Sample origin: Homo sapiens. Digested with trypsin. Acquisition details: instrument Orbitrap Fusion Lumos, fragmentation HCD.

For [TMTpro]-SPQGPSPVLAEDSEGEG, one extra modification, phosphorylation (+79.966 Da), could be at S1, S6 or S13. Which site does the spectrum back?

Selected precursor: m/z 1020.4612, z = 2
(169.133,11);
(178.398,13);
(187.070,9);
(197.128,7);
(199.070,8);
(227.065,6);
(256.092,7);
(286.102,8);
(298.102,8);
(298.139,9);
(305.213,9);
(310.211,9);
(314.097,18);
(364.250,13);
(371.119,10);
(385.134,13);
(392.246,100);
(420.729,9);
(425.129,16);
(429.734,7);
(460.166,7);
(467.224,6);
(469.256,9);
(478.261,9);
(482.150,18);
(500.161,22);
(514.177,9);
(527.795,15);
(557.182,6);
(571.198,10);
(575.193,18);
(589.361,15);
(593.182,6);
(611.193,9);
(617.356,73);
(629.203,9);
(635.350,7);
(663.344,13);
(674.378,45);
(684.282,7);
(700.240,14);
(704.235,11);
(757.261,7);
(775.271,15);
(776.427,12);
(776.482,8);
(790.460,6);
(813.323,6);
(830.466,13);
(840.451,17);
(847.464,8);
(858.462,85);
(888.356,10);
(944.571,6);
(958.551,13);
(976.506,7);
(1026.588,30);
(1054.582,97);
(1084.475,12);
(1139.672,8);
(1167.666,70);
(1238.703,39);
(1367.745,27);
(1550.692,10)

For b6+ at 858.462, b8+ at 1054.582 and b9+ at 1167.666, S13 gives a match and placement on S6 gives none. Looking at b1+ at 392.246, b6+ at 858.462 and b8+ at 1054.582, the match is with S13, not with S1. S13 bears the modification, and the peptide is [TMTpro]-SPQGPSPVLAEDS[Phospho]EGEG.

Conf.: 0.99
Assignments: 169.133: int PV-CO, 187.070: y2-H2O+, 197.128: int PV, 305.213: tag ion, 310.211: int PVL, 364.250: a1+, 392.246: b1+, 460.166: y5-H3PO4+, 467.224: int PQGPS, 575.193: y6-H3PO4+, 589.361: a3+, 617.356: b3+, 674.378: b4+, 704.235: y7-H3PO4+, 775.271: y8-H3PO4+, 830.466: a6+, 840.451: b6-H2O+, 858.462: b6+, 888.356: y9-H3PO4+, 1026.588: a8+, 1054.582: b8+, 1084.475: y11-H3PO4+, 1139.672: a9+, 1167.666: b9+, 1238.703: b10+, 1367.745: b11+, 1550.692: y16-H3PO4+